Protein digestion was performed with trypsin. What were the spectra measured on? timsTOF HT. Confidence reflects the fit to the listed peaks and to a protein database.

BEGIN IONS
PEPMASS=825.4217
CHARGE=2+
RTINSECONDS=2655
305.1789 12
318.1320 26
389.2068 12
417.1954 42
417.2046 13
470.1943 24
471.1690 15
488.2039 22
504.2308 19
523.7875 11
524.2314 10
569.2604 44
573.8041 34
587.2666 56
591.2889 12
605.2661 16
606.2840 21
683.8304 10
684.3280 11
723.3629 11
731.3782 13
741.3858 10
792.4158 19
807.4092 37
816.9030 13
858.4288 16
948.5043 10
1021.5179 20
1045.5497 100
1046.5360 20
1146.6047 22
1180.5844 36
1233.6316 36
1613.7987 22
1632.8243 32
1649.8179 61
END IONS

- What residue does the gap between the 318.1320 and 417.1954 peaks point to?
  The residue mass of valine (V) is 99.0684, which matches the gap of 99.0634.

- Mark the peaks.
  1045.55 y11
1649.82 p
587.27 b6-H2O
417.20 b4
1233.63 y13
573.80 y12 2+
318.13 b3
1146.60 y12
504.23 b5
792.42 y8
605.27 b6
858.43 b9
816.90 p-NH3 2+
731.38 y15 2+
389.21 a4
305.18 y3
684.33 b7-H2O
948.50 y10

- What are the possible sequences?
  STEVSTPGVTDATVASK, secure, 99%